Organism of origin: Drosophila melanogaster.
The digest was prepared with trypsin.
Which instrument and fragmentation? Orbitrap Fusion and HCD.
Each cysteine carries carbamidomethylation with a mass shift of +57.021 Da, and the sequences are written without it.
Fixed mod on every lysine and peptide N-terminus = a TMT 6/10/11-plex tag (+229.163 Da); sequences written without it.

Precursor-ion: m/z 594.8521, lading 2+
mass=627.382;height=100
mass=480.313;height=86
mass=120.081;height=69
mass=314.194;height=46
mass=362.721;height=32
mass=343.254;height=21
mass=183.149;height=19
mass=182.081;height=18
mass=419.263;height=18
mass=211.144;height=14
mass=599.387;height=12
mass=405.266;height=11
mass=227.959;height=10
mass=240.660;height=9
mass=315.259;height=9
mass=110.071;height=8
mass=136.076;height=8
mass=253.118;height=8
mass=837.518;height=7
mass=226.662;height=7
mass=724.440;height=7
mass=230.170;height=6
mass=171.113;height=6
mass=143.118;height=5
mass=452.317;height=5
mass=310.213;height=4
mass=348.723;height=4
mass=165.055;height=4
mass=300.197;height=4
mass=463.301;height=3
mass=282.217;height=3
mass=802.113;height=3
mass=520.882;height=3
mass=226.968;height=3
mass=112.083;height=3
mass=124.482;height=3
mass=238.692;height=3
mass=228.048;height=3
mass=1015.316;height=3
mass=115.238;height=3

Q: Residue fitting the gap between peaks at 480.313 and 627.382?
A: Difference 147.069, in line with phenylalanine (F) (residue mass 147.068).

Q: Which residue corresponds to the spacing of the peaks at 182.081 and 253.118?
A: With a residue mass of 71.037, alanine (A) matches the gap of 71.037.

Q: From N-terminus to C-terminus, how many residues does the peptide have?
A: 8 amino acid residues.

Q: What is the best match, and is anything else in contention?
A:
* IHFPLVAY 99%

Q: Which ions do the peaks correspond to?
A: 627.382 [b3+]; 480.313 [b2+]; 120.081 [Imm-F]; 362.721 [b4++]; 343.254 [b1+]; 183.149 [internal-PL-CO]; 182.081 [y1+]; 419.263 [b5++]; 211.144 [internal-PL]; 599.387 [a3+]; 315.259 [a1+]; 110.071 [Imm-H]; 136.076 [Imm-Y]; 253.118 [y2+]; 837.518 [b5+]; 724.440 [b4+]; 230.170 [whole tag]; 171.113 [internal-VA]; 143.118 [internal-VA-CO]; 452.317 [a2+]; 310.213 [internal-PLV]

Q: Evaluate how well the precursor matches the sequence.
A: By calculation the m/z is 594.8526, which means an error of -0.8 ppm.

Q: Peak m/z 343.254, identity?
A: The ion at m/z 343.254 is b1+, corresponding to the first residue (I), charge 1+.